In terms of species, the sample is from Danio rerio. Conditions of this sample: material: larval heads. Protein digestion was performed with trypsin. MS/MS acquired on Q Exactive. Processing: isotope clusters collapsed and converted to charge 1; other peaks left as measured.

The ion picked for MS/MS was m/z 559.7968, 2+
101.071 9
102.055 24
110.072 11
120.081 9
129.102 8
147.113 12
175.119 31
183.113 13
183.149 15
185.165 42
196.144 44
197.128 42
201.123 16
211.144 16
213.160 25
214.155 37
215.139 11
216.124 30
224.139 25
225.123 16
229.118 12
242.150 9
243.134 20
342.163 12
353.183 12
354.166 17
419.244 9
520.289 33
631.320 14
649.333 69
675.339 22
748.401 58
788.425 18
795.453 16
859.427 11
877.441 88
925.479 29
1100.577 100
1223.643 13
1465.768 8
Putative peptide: QLEVETLMR
Reliability: 0.99
PTMs: none
Molecular formula: C47H83N13O16S
Calculated monoisotopic mass: 1117.5801 Da
Mass error: -1.0 ppm
Bond coverage: 6 of 8
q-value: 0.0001
Species: Danio rerio
Order not shown by the fragments: Q1-L2, L7-M8
Peak assignments: 101.071 -> a1 | 102.055 -> imm(E) | 175.119 -> y1 | 197.128 -> int TL-H2O | 201.123 -> int EV-CO | 214.155 -> a2 | 215.139 -> int TL | 224.139 -> b2-H2O | 225.123 -> b2-NH3 | 229.118 -> int EV | 242.150 -> b2 | 243.134 -> int LE | 353.183 -> b3-H2O | 354.166 -> b3-NH3 | 419.244 -> y3 | 520.289 -> y4 | 631.320 -> y5-H2O | 649.333 -> y5 | 748.401 -> y6 | 859.427 -> y7-H2O | 877.441 -> y7